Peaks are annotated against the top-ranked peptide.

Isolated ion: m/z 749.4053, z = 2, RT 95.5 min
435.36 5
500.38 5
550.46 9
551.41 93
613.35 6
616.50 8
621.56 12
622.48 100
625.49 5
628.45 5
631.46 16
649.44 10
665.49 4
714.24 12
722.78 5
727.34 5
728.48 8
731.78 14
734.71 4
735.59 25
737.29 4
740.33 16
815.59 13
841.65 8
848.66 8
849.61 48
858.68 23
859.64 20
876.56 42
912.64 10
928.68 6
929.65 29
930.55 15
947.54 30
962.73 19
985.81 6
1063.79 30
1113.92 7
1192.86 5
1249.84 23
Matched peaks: y5 (551.41), y6 +A (622.48), y7 +I (735.59), y8 +N (849.61), y9 +L (962.73), y10 +T (1063.79), y11 +E (1192.86), y12 +G (1249.84), y12^2 (625.49), b4 (435.36), b6 +TL (649.44), b8 +NI (876.56), b9 +A (947.54), y12-H2O^2 (616.50), b6-H2O (631.46), b8-H2O (858.68), b9-H2O (929.65), a6 (621.56), p-H2O^2 (740.33)
Match: TFGETLNIAPIDAK[+8.0142]
Certainty: 99%
Chemical formula: C61[13C]6H108N14[15N]2O22
Theoretical neutral mass: 1496.7966 Da
Explained intensity: 75%
Protein's organism: Staphylococcus aureus
Order not fixed by the main ion series: T1-F2, P10-K14

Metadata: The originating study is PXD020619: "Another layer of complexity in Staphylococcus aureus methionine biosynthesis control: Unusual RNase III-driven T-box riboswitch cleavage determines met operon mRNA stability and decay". The material is from Staphylococcus aureus subsp. aureus str. Newman. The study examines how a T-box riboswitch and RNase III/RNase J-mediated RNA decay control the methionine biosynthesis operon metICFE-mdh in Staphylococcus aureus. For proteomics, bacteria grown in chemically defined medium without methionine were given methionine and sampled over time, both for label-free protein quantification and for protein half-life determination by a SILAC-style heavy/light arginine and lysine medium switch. Cleaved with trypsin. Precursor fragmentation: CID. Expect fragment mass errors of up to 0.5 m/z.